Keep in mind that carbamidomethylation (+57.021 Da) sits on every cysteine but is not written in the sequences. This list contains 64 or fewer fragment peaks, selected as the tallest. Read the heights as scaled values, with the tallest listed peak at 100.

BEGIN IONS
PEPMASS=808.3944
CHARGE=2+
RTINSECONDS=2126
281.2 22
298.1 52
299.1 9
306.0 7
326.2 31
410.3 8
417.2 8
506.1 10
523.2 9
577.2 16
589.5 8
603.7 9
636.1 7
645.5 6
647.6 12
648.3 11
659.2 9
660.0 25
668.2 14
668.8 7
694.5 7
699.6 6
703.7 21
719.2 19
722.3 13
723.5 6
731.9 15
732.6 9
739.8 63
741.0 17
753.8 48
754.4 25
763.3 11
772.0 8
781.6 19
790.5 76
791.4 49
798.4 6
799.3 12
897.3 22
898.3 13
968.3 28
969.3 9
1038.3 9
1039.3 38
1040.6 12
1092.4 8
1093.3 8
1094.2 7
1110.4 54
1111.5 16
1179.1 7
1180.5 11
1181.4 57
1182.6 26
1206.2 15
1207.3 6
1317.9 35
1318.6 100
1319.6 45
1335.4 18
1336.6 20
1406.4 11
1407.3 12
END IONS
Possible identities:
  HCHAAAATCILEAGK[+6.0201] (99%)
Mods: a heavy SILAC label on K15
Molecular formula: C60[13C]6H108N22O21S2
Calculated mass: 1614.7702 Da
Error: +2.5 ppm
Intensity explained: 59%
Backbone bonds with an ion: 12 of 14
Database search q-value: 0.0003
Precursor neutral mass: 1614.774 Da
Residues whose order the peaks leave open: T8-C9, G14-K15
Explained peaks: 281.2 = y3+; 410.3 = y4+; 523.2 = y5+; 636.1 = y6+; 897.3 = y8+; 968.3 = y9+; 1039.3 = y10+; 1110.4 = y11+; 1181.4 = y12+; 1318.6 = y13+; 660.0 = y13++; 739.8 = y14++; 298.1 = b2+; 506.1 = b4+; 577.2 = b5+; 648.3 = b6+; 719.2 = b7+; 603.7 = b11++; 1335.4 = b12+; 668.2 = b12++; 1406.4 = b13+; 703.7 = b13++; 1092.4 = y11-H2O+; 417.2 = b3-H2O+; 799.3 = prec-H2O++; 898.3 = y8+ iso1; 969.3 = y9+ iso1; 1111.5 = y11+ iso1; 1182.6 = y12+ iso1; 1319.6 = y13+ iso1; 1407.3 = b13+ iso1

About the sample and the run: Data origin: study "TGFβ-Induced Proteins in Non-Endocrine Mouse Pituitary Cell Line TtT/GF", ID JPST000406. Derived from Mus musculus. Sample conditions: strain: TtT/GF; material: cultured cells; silac mix: vehicle (light) and SB431542 TGFβ receptor I inhibitor (heavy); fraction: fraction 14. Digestion enzyme: trypsin. Spectrometer: LTQ Orbitrap. Fragment masses are of low resolution, good to about 0.5 m/z.